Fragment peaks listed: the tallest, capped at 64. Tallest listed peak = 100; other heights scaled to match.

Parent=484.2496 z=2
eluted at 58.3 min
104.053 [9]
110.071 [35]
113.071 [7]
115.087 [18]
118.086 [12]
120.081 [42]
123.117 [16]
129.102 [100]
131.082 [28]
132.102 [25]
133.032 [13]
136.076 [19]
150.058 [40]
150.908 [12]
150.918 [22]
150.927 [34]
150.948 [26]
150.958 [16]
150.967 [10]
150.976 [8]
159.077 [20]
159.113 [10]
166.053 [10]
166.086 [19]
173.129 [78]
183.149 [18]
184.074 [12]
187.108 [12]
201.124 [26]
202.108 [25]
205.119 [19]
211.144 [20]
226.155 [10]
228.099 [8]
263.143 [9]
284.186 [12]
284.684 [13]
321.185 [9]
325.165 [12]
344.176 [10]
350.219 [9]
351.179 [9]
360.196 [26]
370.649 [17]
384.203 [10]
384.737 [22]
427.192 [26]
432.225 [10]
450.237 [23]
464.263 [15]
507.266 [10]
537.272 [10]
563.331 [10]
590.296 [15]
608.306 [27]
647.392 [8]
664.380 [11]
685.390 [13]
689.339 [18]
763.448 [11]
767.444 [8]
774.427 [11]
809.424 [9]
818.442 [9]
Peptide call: ASSSKFPLM (confidence 0.99)
PTMs: none
Formula: C43H70N10O13S
Mass error: +0.2 ppm
Intensity explained: 24%
Source protein: Lysosomal-associated transmembrane protein 5 (LAPTM5, Q13571)
Location: 129-137
Organism: Homo sapiens
Observed mass: 966.485 Da
Residues whose order the peaks leave open: A1-S2, S3-K5
Ions assigned: 104.053 immonium M; 120.081 immonium F; 131.082 a2; 150.058 y1; 159.077 b2; 228.099 b3-H2O; 263.143 y2; 344.176 b7-H2O^2; 360.196 y3; 450.237 internal-SSKF; 507.266 y4; 590.296 b6-H2O; 608.306 b6; 809.424 y7; 818.442 b8

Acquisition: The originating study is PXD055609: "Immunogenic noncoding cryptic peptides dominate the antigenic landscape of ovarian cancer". The sample under study is from Homo sapiens. Tumor tissue or ascites cells lysed in detergent buffer, precleared on Protein A-Sepharose, HLA class I-peptide complexes immunoaffinity-enriched, peptides eluted with 1% TFA and C18 stage-tip purified; LC-MS/MS on Orbitrap Eclipse, searched against RNA-seq-derived noncoding database. Conditions of this sample: clinical group: metastatic ovarian cancer; extract: HLA class I immunopeptidome. Protease treatment was omitted before the peptides were measured. For these measurements the instrument was Orbitrap Eclipse and fragmentation was done by HCD.